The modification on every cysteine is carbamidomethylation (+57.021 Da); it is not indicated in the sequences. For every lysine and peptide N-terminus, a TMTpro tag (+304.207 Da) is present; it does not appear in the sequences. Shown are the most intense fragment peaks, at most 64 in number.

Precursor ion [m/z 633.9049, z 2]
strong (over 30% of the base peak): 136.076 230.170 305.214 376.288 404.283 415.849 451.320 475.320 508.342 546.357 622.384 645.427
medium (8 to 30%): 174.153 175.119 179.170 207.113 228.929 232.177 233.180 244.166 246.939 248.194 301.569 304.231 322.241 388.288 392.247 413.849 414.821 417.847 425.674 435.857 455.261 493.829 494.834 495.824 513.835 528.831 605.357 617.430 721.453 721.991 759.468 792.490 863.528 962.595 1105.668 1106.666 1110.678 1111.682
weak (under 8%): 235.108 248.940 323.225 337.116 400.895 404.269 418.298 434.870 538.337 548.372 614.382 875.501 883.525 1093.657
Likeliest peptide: VAAVNGK
Certainty: high
PTMs: only the fixed ones; Molecular formula: C44[13C]14H101N11[15N]4O15; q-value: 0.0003; Source protein: Neural cell adhesion molecule 2 (Ncam2, Q6RKB3); Position in protein: 569-575; Protein's organism: Rattus norvegicus; Neutral mass: 1265.795 Da
Assigned peaks:
  305.214 whole tag
  376.288 a1+
  404.283 b1+
  451.320 y1+
  475.320 b2+
  508.342 y2+
  546.357 b3+
  605.357 y3-NH3+
  617.430 a4+
  622.384 y3+
  645.427 b4+
  721.453 y4+
  759.468 b5+
  792.490 y5+
  863.528 y6+

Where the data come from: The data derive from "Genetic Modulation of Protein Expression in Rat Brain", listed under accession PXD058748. The sample was obtained from Rattus norvegicus. Sample conditions: material: whole brain. Proteins were cut into peptides with trypsin. Fragmentation by HCD; spectra measured on Orbitrap Fusion.